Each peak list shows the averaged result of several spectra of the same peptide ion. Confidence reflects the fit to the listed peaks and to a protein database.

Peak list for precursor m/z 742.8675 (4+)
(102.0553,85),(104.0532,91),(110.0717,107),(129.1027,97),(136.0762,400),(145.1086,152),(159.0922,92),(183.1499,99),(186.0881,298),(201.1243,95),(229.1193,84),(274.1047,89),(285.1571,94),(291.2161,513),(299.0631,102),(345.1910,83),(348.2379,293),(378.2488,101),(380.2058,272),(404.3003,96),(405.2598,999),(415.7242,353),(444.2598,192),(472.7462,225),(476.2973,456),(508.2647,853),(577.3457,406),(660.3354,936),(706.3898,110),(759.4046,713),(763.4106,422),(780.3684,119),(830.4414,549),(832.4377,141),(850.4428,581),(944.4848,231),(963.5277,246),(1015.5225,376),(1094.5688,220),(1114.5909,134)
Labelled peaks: 102.0553 = E immonium; 104.0532 = M immonium; 145.1086 = whole tag; 186.0881 = int. AN; 201.1243 = int. VT; 229.1193 = int. EV; 274.1047 = int. DGT; 285.1571 = int. VAN; 291.2161 = y1; 345.1910 = b2; 348.2379 = y2; 405.2598 = y3; 444.2598 = b3; 476.2973 = y4; 577.3457 = y5; 660.3354 = b5; 706.3898 = y6; 759.4046 = b6; 763.4106 = y7; 830.4414 = b7; 832.4377 = y8-H2O; 850.4428 = y8; 944.4848 = b8; 963.5277 = y9; 1015.5225 = b9; 1094.5688 = y10; 1114.5909 = b10
Rank 1: [iTRAQ4plex]-AEVTDVANAVLDGTDC[Carbamidomethyl]VMLSGETAGGK[iTRAQ4plex]
Assignment confidence: very high, 99%
PTMs: an iTRAQ 4-plex tag on the N-terminus, carbamidomethylation on C16 and an iTRAQ 4-plex tag on K27
Elemental formula: C117[13C]6H206N32[15N]2O46S2
Bonds covered: 18 of 26

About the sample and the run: Sample organism: Plasmodium falciparum. Precursor fragmentation: HCD.